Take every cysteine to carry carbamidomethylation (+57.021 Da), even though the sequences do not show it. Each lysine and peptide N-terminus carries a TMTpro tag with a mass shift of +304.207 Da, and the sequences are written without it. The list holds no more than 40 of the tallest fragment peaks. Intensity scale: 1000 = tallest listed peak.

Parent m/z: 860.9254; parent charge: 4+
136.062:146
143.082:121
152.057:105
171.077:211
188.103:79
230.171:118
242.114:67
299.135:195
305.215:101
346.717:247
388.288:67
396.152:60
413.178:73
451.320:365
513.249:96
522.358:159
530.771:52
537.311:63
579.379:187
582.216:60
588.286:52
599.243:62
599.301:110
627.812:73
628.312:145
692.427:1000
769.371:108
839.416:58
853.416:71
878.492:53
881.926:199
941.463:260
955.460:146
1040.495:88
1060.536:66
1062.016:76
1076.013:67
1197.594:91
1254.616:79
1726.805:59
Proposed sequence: GGP(ox)GERGEHGP(ox)P(ox)GPAGFP(ox)GAP(ox)GQNGEP(ox)GAK [35%]
Precursor neutral mass: 3439.672 Da
Explained peaks:
136.062:146 = ?
143.082:121 = internal-GP(ox)-CO
152.057:105 = ?
171.077:211 = internal-GP(ox)
188.103:79 = ?
230.171:118 = ?
242.114:67 = internal-P(ox)GA
299.135:195 = internal-P(ox)GQ
305.215:101 = cleaved tag
346.717:247 = y4^2
388.288:67 = ?
396.152:60 = ?
413.178:73 = internal-P(ox)GQN
451.320:365 = y1
513.249:96 = b13^3
522.358:159 = y2
530.771:52 = b8^2
537.311:63 = ?
579.379:187 = y3
582.216:60 = ?
588.286:52 = b16^3
599.243:62 = internal-P(ox)GQNGE
599.301:110 = b9^2
627.812:73 = b10^2
628.312:145 = ?
692.427:1000 = y4
769.371:108 = b13^2
839.416:58 = ?
853.416:71 = b15^2
878.492:53 = y6
881.926:199 = b16^2
941.463:260 = ?
955.460:146 = b17^2
1040.495:88 = b19^2
1060.536:66 = b8
1062.016:76 = ?
1076.013:67 = b20^2
1197.594:91 = b9
1254.616:79 = b10
1726.805:59 = ?

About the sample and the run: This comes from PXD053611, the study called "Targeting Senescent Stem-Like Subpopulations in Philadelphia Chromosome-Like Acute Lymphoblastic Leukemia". This one is from Mus musculus. The sample: run type: fraction series; material: leukemia cells from xenograft; health: CRLF2-rearranged Ph-like B-cell acute lymphoblastic leukemia; treatment: ruxolitinib in vivo; extract: TiO2 phosphopeptide enrichment; mixed channels: ruxolitinib 0, 3, 7, 28, 56 days in two xenograft models; fraction: 5. The sample was digested using trypsin. Peptides were fragmented with HCD and the spectra were recorded on Q Exactive HF.